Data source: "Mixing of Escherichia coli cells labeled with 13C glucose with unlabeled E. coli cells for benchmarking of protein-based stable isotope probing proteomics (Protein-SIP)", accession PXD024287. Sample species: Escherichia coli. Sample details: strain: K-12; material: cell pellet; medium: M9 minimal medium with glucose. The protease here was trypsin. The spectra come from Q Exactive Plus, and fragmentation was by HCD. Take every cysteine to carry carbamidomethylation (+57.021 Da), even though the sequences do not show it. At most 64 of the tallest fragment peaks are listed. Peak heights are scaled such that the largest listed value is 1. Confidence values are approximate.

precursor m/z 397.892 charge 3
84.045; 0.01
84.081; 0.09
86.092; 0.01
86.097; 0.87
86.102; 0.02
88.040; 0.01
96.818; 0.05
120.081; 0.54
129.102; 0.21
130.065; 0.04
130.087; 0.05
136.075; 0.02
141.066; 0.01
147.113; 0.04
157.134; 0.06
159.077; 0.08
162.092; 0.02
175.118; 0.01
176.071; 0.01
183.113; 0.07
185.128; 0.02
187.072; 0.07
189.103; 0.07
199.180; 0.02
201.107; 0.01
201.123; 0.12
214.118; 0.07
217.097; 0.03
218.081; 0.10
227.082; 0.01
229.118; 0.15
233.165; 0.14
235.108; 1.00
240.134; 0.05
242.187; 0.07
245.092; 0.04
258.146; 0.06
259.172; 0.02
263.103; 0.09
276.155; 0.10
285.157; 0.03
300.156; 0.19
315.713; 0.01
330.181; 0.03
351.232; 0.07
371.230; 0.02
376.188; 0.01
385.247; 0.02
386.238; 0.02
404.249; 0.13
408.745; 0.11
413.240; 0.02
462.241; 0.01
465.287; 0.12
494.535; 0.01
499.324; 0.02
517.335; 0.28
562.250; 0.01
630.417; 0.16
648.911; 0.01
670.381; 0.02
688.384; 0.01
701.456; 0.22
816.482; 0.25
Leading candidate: N[+0.9840]FIDAIIKEK
Confidence: very high
PTMs: deamidation on N1
Monoisotopic mass: 1190.6547 Da
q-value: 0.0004
From protein: Trigger factor (tig, P0A851)
Residues: 74-83
Protein's organism: Escherichia coli
Precursor neutral mass: 1190.654 Da
Order taken from the database: N1-F2
Labelled peaks:
235.108,a(2)
86.097,immonium L/I
120.081,immonium F
517.335,y(4)
816.482,y(7)
701.456,y(6)
129.102,y(1)-H2O
300.156,int(IDA)
630.417,y(5)
229.118,int(ID)
404.249,y(3)
465.287,y(8)++
201.123,int(ID-CO)
408.745,y(7)++
276.155,y(2)
84.081,immonium K-NH3
263.103,b(2)
159.077,int(DA-CO)
187.072,int(DA)
242.187,int(IK)
351.232,y(6)++
157.134,int(AI-CO)
258.146,y(2)-H2O
130.087,y(1)-NH3
245.092,b(2)-H2O
147.113,y(1)
413.240,int(IDAI)
499.324,y(4)-H2O
386.238,y(3)-H2O
371.230,int(IKE)
259.172,y(4)++
185.128,int(AI)
315.713,y(5)++
376.188,b(3)
562.250,b(5)
84.045,immonium E-H2O
88.040,a(1)